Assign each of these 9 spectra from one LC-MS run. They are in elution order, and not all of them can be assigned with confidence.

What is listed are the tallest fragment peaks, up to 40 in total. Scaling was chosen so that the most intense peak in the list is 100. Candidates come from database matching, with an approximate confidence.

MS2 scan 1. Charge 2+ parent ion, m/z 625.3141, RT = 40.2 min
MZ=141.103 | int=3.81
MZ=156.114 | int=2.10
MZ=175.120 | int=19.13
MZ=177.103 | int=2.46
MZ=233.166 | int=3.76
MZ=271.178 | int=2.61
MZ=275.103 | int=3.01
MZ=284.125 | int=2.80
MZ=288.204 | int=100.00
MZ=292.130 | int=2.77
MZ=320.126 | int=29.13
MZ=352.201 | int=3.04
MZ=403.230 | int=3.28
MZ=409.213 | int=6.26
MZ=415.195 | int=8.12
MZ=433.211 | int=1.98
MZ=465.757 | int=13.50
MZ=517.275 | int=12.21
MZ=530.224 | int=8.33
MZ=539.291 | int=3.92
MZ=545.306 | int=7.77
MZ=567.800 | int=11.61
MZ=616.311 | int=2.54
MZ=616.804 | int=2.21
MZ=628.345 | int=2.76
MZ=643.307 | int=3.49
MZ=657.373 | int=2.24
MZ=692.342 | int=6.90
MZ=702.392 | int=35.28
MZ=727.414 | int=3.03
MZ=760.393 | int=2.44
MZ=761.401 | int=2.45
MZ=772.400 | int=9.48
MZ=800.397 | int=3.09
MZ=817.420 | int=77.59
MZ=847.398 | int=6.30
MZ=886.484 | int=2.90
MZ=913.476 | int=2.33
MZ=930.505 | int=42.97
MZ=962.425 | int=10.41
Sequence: DGFIDK(+57.02)NDLR
How sure: likely
Neutral mass: 1248.614 Da
Assignments:
MZ=141.103 | int=3.81 | id=unknown
MZ=156.114 | int=2.10 | id=unknown
MZ=175.120 | int=19.13 | id=y1
MZ=177.103 | int=2.46 | id=unknown
MZ=233.166 | int=3.76 | id=unknown
MZ=271.178 | int=2.61 | id=y2-NH3
MZ=275.103 | int=3.01 | id=unknown
MZ=284.125 | int=2.80 | id=unknown
MZ=288.204 | int=100.00 | id=y2
MZ=292.130 | int=2.77 | id=a3
MZ=320.126 | int=29.13 | id=b3
MZ=352.201 | int=3.04 | id=unknown
MZ=403.230 | int=3.28 | id=y3
MZ=409.213 | int=6.26 | id=y6^2
MZ=415.195 | int=8.12 | id=b4-H2O
MZ=433.211 | int=1.98 | id=b4
MZ=465.757 | int=13.50 | id=y7^2
MZ=517.275 | int=12.21 | id=y4
MZ=530.224 | int=8.33 | id=b5-H2O
MZ=539.291 | int=3.92 | id=y8^2
MZ=545.306 | int=7.77 | id=unknown
MZ=567.800 | int=11.61 | id=y9^2
MZ=616.311 | int=2.54 | id=parent-H2O^2
MZ=616.804 | int=2.21 | id=parent-NH3^2
MZ=628.345 | int=2.76 | id=unknown
MZ=643.307 | int=3.49 | id=unknown
MZ=657.373 | int=2.24 | id=unknown
MZ=692.342 | int=6.90 | id=unknown
MZ=702.392 | int=35.28 | id=y5
MZ=727.414 | int=3.03 | id=unknown
MZ=760.393 | int=2.44 | id=unknown
MZ=761.401 | int=2.45 | id=unknown
MZ=772.400 | int=9.48 | id=unknown
MZ=800.397 | int=3.09 | id=y6-NH3
MZ=817.420 | int=77.59 | id=y6
MZ=847.398 | int=6.30 | id=b7
MZ=886.484 | int=2.90 | id=unknown
MZ=913.476 | int=2.33 | id=y7-NH3
MZ=930.505 | int=42.97 | id=y7
MZ=962.425 | int=10.41 | id=b8

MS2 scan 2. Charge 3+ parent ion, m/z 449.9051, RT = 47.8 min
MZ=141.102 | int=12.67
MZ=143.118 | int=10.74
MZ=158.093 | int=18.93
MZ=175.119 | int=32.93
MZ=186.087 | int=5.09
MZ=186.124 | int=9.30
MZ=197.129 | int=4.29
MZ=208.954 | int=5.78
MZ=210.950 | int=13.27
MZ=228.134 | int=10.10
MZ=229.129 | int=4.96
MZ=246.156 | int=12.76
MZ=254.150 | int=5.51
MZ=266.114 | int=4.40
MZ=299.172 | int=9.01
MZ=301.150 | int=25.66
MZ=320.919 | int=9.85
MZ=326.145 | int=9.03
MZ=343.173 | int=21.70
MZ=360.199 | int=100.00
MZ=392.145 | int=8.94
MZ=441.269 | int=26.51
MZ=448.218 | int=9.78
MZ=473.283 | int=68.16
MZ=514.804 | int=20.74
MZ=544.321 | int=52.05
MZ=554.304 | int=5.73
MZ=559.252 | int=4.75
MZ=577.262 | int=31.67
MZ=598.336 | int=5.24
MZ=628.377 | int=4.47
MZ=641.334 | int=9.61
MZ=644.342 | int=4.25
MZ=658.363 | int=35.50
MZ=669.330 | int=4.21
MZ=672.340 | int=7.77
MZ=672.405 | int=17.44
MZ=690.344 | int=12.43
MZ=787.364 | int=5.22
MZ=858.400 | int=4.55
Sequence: (+57.02)-KDFELNALNAR
How sure: probable
Modified residues: carbamidomethylation on the N-terminus
Share of listed intensity explained: 75%
Backbone bonds with an ion: 10 of 10
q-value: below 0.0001
Neutral mass: 1346.693 Da
Assignments:
MZ=141.102 | int=12.67 | id=unknown
MZ=143.118 | int=10.74 | id=unknown
MZ=158.093 | int=18.93 | id=y1-NH3
MZ=175.119 | int=32.93 | id=y1
MZ=186.087 | int=5.09 | id=NA internal
MZ=186.124 | int=9.30 | id=b1
MZ=197.129 | int=4.29 | id=unknown
MZ=208.954 | int=5.78 | id=unknown
MZ=210.950 | int=13.27 | id=unknown
MZ=228.134 | int=10.10 | id=LN internal
MZ=229.129 | int=4.96 | id=y2-NH3
MZ=246.156 | int=12.76 | id=y2
MZ=254.150 | int=5.51 | id=unknown
MZ=266.114 | int=4.40 | id=unknown
MZ=299.172 | int=9.01 | id=LNA internal
MZ=301.150 | int=25.66 | id=b2
MZ=320.919 | int=9.85 | id=unknown
MZ=326.145 | int=9.03 | id=unknown
MZ=343.173 | int=21.70 | id=y3-NH3
MZ=360.199 | int=100.00 | id=y3
MZ=392.145 | int=8.94 | id=DFE internal
MZ=441.269 | int=26.51 | id=unknown
MZ=448.218 | int=9.78 | id=b3
MZ=473.283 | int=68.16 | id=y4
MZ=514.804 | int=20.74 | id=unknown
MZ=544.321 | int=52.05 | id=y5
MZ=554.304 | int=5.73 | id=unknown
MZ=559.252 | int=4.75 | id=b4-H2O
MZ=577.262 | int=31.67 | id=b4
MZ=598.336 | int=5.24 | id=unknown
MZ=628.377 | int=4.47 | id=unknown
MZ=641.334 | int=9.61 | id=y6-NH3
MZ=644.342 | int=4.25 | id=unknown
MZ=658.363 | int=35.50 | id=y6
MZ=669.330 | int=4.21 | id=unknown
MZ=672.340 | int=7.77 | id=b5-H2O
MZ=672.405 | int=17.44 | id=unknown
MZ=690.344 | int=12.43 | id=b5
MZ=787.364 | int=5.22 | id=b6-NH3
MZ=858.400 | int=4.55 | id=b7-NH3

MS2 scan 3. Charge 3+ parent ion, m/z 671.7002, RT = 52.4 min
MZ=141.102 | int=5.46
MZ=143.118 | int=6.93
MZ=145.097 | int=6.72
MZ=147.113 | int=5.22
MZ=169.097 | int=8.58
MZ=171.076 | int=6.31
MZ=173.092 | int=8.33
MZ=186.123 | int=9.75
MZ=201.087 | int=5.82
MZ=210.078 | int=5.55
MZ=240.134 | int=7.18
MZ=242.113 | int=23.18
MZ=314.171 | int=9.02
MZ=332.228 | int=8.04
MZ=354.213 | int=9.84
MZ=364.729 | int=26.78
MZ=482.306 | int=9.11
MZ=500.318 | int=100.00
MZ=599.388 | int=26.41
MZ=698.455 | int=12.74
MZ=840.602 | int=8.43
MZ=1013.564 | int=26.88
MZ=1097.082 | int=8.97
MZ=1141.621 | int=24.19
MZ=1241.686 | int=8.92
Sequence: ATSTAELVVQGEEVVPAK(+57.02)K
How sure: possible
Neutral mass: 2012.079 Da
Assignments:
MZ=141.102 | int=5.46 | id=PA-CO internal
MZ=143.118 | int=6.93 | id=unknown
MZ=145.097 | int=6.72 | id=a2
MZ=147.113 | int=5.22 | id=y1
MZ=169.097 | int=8.58 | id=PA internal
MZ=171.076 | int=6.31 | id=unknown
MZ=173.092 | int=8.33 | id=b2
MZ=186.123 | int=9.75 | id=unknown
MZ=201.087 | int=5.82 | id=AE internal
MZ=210.078 | int=5.55 | id=unknown
MZ=240.134 | int=7.18 | id=unknown
MZ=242.113 | int=23.18 | id=b3-H2O
MZ=314.171 | int=9.02 | id=AEL internal
MZ=332.228 | int=8.04 | id=y2
MZ=354.213 | int=9.84 | id=PAK(+57.02) internal
MZ=364.729 | int=26.78 | id=unknown
MZ=482.306 | int=9.11 | id=y4-H2O
MZ=500.318 | int=100.00 | id=y4
MZ=599.388 | int=26.41 | id=y5
MZ=698.455 | int=12.74 | id=y6
MZ=840.602 | int=8.43 | id=unknown
MZ=1013.564 | int=26.88 | id=y9
MZ=1097.082 | int=8.97 | id=unknown
MZ=1141.621 | int=24.19 | id=y10
MZ=1241.686 | int=8.92 | id=unknown

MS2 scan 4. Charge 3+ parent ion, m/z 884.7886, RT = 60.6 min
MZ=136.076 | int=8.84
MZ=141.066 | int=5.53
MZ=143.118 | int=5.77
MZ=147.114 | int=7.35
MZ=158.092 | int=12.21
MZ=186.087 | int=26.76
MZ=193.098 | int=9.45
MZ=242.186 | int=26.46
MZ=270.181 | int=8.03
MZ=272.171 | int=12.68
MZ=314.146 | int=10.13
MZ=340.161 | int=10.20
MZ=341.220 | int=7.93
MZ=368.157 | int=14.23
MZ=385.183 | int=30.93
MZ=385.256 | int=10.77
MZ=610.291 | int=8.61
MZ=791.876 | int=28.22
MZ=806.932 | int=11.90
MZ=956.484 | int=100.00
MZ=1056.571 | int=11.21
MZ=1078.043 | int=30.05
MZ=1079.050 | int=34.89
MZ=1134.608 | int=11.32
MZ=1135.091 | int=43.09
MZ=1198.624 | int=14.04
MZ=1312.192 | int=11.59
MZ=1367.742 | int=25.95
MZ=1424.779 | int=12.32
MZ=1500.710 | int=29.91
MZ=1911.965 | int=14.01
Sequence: NAAGAISK(+27.99)PSDSTGPITAKDEVELPR
How sure: possible
Neutral mass: 2651.344 Da
Assignments:
MZ=136.076 | int=8.84 | id=unknown
MZ=141.066 | int=5.53 | id=unknown
MZ=143.118 | int=5.77 | id=unknown
MZ=147.114 | int=7.35 | id=unknown
MZ=158.092 | int=12.21 | id=a2
MZ=186.087 | int=26.76 | id=b2
MZ=193.098 | int=9.45 | id=unknown
MZ=242.186 | int=26.46 | id=unknown
MZ=270.181 | int=8.03 | id=unknown
MZ=272.171 | int=12.68 | id=y2
MZ=314.146 | int=10.13 | id=b4
MZ=340.161 | int=10.20 | id=unknown
MZ=341.220 | int=7.93 | id=unknown
MZ=368.157 | int=14.23 | id=b5-NH3
MZ=385.183 | int=30.93 | id=b5
MZ=385.256 | int=10.77 | id=y3
MZ=610.291 | int=8.61 | id=unknown
MZ=791.876 | int=28.22 | id=unknown
MZ=806.932 | int=11.90 | id=y15^2
MZ=956.484 | int=100.00 | id=y18^2
MZ=1056.571 | int=11.21 | id=y9
MZ=1078.043 | int=30.05 | id=y20^2
MZ=1079.050 | int=34.89 | id=unknown
MZ=1134.608 | int=11.32 | id=unknown
MZ=1135.091 | int=43.09 | id=unknown
MZ=1198.624 | int=14.04 | id=y23^2
MZ=1312.192 | int=11.59 | id=unknown
MZ=1367.742 | int=25.95 | id=y12
MZ=1424.779 | int=12.32 | id=y13
MZ=1500.710 | int=29.91 | id=unknown
MZ=1911.965 | int=14.01 | id=y18

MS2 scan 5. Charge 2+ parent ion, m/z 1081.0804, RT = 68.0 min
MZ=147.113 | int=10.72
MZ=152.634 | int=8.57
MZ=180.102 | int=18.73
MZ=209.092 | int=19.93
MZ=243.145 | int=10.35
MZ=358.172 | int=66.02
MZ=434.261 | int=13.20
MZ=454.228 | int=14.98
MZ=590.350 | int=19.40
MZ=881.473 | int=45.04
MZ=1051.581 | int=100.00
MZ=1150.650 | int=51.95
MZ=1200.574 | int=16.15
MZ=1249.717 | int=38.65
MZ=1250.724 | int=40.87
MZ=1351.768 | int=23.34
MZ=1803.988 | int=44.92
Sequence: NKDPLNETVVGLYQK(+27.99)SSLK
How sure: probable
Modified residues: formylation on K15
Share of listed intensity explained: 84%
Backbone bonds with an ion: 9 of 18
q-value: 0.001
Neutral mass: 2160.146 Da
Assignments:
MZ=147.113 | int=10.72 | id=y1
MZ=152.634 | int=8.57 | id=unknown
MZ=180.102 | int=18.73 | id=unknown
MZ=209.092 | int=19.93 | id=unknown
MZ=243.145 | int=10.35 | id=b2
MZ=358.172 | int=66.02 | id=b3
MZ=434.261 | int=13.20 | id=y4
MZ=454.228 | int=14.98 | id=PLNE internal
MZ=590.350 | int=19.40 | id=y5
MZ=881.473 | int=45.04 | id=y7
MZ=1051.581 | int=100.00 | id=y9
MZ=1150.650 | int=51.95 | id=y10
MZ=1200.574 | int=16.15 | id=unknown
MZ=1249.717 | int=38.65 | id=y11
MZ=1250.724 | int=40.87 | id=y11+i
MZ=1351.768 | int=23.34 | id=unknown
MZ=1803.988 | int=44.92 | id=y16

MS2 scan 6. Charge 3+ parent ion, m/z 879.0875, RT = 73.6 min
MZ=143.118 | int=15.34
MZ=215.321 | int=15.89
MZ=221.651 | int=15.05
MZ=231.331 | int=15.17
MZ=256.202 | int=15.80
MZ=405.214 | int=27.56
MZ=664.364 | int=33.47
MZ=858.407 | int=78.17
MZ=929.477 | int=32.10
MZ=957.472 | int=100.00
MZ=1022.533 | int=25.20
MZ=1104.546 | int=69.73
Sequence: (+57.02)-RIEGGSSNVFSM(+15.99)FEQTQIQEFK
How sure: unlikely
Neutral mass: 2634.241 Da
Assignments:
MZ=143.118 | int=15.34 | id=unknown
MZ=215.321 | int=15.89 | id=unknown
MZ=221.651 | int=15.05 | id=unknown
MZ=231.331 | int=15.17 | id=unknown
MZ=256.202 | int=15.80 | id=unknown
MZ=405.214 | int=27.56 | id=y3-H2O
MZ=664.364 | int=33.47 | id=y5
MZ=858.407 | int=78.17 | id=b8
MZ=929.477 | int=32.10 | id=a9
MZ=957.472 | int=100.00 | id=b9
MZ=1022.533 | int=25.20 | id=unknown
MZ=1104.546 | int=69.73 | id=b10

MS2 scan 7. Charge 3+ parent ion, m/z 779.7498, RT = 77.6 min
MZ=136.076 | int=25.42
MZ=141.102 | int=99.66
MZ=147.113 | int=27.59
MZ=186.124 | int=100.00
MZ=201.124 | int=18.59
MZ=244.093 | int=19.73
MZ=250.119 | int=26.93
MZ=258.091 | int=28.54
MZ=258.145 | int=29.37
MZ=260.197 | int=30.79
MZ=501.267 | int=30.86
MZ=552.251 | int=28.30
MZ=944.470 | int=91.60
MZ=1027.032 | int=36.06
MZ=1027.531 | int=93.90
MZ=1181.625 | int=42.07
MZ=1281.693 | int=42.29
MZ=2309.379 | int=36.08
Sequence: (+57.02)-KVTDQISDIVYKDDLTWLK
How sure: unlikely
Neutral mass: 2336.228 Da
Assignments:
MZ=136.076 | int=25.42 | id=immonium Y
MZ=141.102 | int=99.66 | id=unknown
MZ=147.113 | int=27.59 | id=y1
MZ=186.124 | int=100.00 | id=b1
MZ=201.124 | int=18.59 | id=VT internal
MZ=244.093 | int=19.73 | id=DQ internal
MZ=250.119 | int=26.93 | id=unknown
MZ=258.091 | int=28.54 | id=unknown
MZ=258.145 | int=29.37 | id=unknown
MZ=260.197 | int=30.79 | id=y2
MZ=501.267 | int=30.86 | id=b4
MZ=552.251 | int=28.30 | id=unknown
MZ=944.470 | int=91.60 | id=b8
MZ=1027.032 | int=36.06 | id=y17^2
MZ=1027.531 | int=93.90 | id=unknown
MZ=1181.625 | int=42.07 | id=y9
MZ=1281.693 | int=42.29 | id=unknown
MZ=2309.379 | int=36.08 | id=unknown

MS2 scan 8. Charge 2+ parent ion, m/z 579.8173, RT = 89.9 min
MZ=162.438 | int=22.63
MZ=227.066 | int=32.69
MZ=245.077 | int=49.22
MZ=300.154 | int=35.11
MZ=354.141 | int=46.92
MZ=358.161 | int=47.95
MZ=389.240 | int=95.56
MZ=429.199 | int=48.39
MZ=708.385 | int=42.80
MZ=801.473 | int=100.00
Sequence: (+27.99)-SELAVEILEK
How sure: possible
Neutral mass: 1157.620 Da
Assignments:
MZ=162.438 | int=22.63 | id=unknown
MZ=227.066 | int=32.69 | id=b2-H2O
MZ=245.077 | int=49.22 | id=b2
MZ=300.154 | int=35.11 | id=AVE internal
MZ=354.141 | int=46.92 | id=unknown
MZ=358.161 | int=47.95 | id=b3
MZ=389.240 | int=95.56 | id=y3
MZ=429.199 | int=48.39 | id=b4
MZ=708.385 | int=42.80 | id=unknown
MZ=801.473 | int=100.00 | id=y7

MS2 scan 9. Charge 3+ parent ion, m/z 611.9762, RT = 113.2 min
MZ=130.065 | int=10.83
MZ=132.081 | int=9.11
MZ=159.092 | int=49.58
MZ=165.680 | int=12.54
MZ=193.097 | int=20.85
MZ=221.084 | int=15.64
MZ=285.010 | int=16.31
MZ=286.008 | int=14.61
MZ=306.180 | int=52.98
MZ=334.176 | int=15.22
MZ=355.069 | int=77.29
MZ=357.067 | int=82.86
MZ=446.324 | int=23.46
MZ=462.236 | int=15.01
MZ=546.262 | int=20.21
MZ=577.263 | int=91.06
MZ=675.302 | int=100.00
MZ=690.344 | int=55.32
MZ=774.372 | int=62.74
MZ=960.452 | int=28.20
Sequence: (+57.02)-YLQDLLAWVEENQR
How sure: likely
Neutral mass: 1832.907 Da
Assignments:
MZ=130.065 | int=10.83 | id=unknown
MZ=132.081 | int=9.11 | id=unknown
MZ=159.092 | int=49.58 | id=immonium W
MZ=165.680 | int=12.54 | id=unknown
MZ=193.097 | int=20.85 | id=a1
MZ=221.084 | int=15.64 | id=unknown
MZ=285.010 | int=16.31 | id=unknown
MZ=286.008 | int=14.61 | id=unknown
MZ=306.180 | int=52.98 | id=a2
MZ=334.176 | int=15.22 | id=b2
MZ=355.069 | int=77.29 | id=unknown
MZ=357.067 | int=82.86 | id=unknown
MZ=446.324 | int=23.46 | id=unknown
MZ=462.236 | int=15.01 | id=b3
MZ=546.262 | int=20.21 | id=y4
MZ=577.263 | int=91.06 | id=b4
MZ=675.302 | int=100.00 | id=y5
MZ=690.344 | int=55.32 | id=b5
MZ=774.372 | int=62.74 | id=y6
MZ=960.452 | int=28.20 | id=y7

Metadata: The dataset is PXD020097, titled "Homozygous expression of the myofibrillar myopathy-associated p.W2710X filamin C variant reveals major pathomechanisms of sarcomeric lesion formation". Sample organism: Mus musculus. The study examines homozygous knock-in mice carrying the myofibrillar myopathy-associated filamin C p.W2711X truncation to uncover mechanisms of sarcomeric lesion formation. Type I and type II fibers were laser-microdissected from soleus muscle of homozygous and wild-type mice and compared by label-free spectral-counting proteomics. Sample details: material: soleus muscle fiber sarcoplasm, laser-microdissected; extract: tryptic digest. Protein cleavage by trypsin. The data come from Q Exactive.